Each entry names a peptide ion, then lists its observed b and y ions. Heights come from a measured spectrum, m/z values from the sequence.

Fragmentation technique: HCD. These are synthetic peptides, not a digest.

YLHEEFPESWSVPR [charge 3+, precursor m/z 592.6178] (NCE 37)
175.119, 19% = y1 / 272.172, 31% = y2 / 371.240, 15% = y3 / 410.187, 2% = b6²⁺ / 414.214, 23% = b3 /
458.272, 100% = y4 / 458.714, 3% = b7²⁺ / 479.243, 2% = y8²⁺ / 543.256, 13% = b4 / 644.352, 35% = y5 /
672.299, 34% = b5 / 731.383, 60% = y6 / 801.367, 3% = b13²⁺ / 819.367, 43% = b6 / 860.426, 16% = y7 /
1045.463, 3% = b8 / 1132.495, 3% = b9

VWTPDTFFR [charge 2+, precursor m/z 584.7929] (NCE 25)
175.119, 2% = y1 / 286.155, 62% = b2 / 322.187, 1% = y2 / 387.203, 25% = b3 / 391.695, 15% = y6²⁺ /
442.219, 19% = y7²⁺ / 469.256, 2% = y3 / 535.259, 2% = y8²⁺ / 570.303, 9% = y4 / 685.330, 5% = y5 /
782.383, 100% = y6 / 883.431, 90% = y7 / 1069.510, 4% = y8

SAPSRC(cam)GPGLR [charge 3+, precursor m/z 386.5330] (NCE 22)
159.076, 10% = b2 / 451.735, 8% = y8²⁺ / 500.261, 100% = y9²⁺

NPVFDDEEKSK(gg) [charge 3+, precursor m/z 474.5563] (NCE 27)
212.103, 50% = b2 / 238.645, 2% = y3²⁺ / 261.156, 15% = y1 / 303.166, 3% = y4²⁺ / 311.171, 86% = b3 /
348.188, 28% = y2 / 367.688, 3% = y5²⁺ / 425.201, 100% = y6²⁺ / 458.240, 15% = b4 / 476.283, 34% = y3 /
482.715, 37% = y7²⁺ / 556.249, 38% = y8²⁺ / 573.267, 17% = b5 / 581.257, 2% = b10²⁺ / 605.325, 42% = y4 /
605.783, 10% = y9²⁺ / 654.309, 94% = y10²⁺ / 688.294, 31% = b6 / 734.368, 17% = y5 / 817.336, 10% = b7 /
849.395, 24% = y6 / 946.379, 8% = b8 / 964.422, 31% = y7 / 1074.474, 2% = b9 / 1111.490, 9% = y8 /
1161.506, 2% = b10

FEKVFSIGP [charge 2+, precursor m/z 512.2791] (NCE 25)
116.071, 44% = y1 / 173.092, 100% = y2 / 277.118, 8% = b2 / 504.282, 9% = b4 / 651.350, 14% = b5 /
738.382, 11% = b6 / 747.440, 24% = y7 / 851.466, 34% = b7 / 908.488, 21% = b8

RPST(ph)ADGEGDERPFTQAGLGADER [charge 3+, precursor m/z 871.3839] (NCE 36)
175.119, 21% = y1 / 254.161, 33% = b2 / 304.162, 100% = y2 / 341.193, 2% = b3 / 547.247, 4% = y5 /
631.312, 2% = y12²⁺ / 660.331, 2% = y6 / 708.271, 3% = b6 / 709.363, 8% = y13²⁺ / 717.353, 8% = y7 /
773.884, 73% = y14²⁺ / 788.390, 7% = y8 / 859.908, 7% = y16²⁺ / 916.448, 6% = y9 / 952.940, 28% = y18²⁺ /
1010.454, 3% = y19²⁺ / 1017.496, 6% = y10 / 1045.972, 9% = y20²⁺ / 1066.384, 2% = b10 / 1097.482, 17% = b21²⁺ /
1164.564, 6% = y11 / 1261.617, 21% = y12

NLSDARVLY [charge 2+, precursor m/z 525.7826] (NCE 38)
182.081, 12% = y1 / 228.134, 14% = b2 / 295.165, 4% = y2 / 315.166, 2% = b3 / 550.335, 4% = y4 /
621.372, 94% = y5 / 657.331, 5% = b6 / 736.399, 25% = y6 / 756.400, 4% = b7 / 823.431, 100% = y7 /
869.484, 1% = b8 / 936.515, 4% = y8

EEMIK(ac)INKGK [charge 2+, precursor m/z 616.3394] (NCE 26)
147.113, 29% = y1 / 204.134, 33% = y2 / 259.092, 48% = b2 / 332.229, 10% = y3 / 390.133, 24% = b3 /
421.777, 9% = y7²⁺ / 446.272, 42% = y4 / 487.297, 59% = y8²⁺ / 551.818, 19% = y9²⁺ / 559.356, 42% = y5 /
673.323, 7% = b5 / 729.462, 100% = y6 / 842.546, 38% = y7 / 1085.566, 10% = b9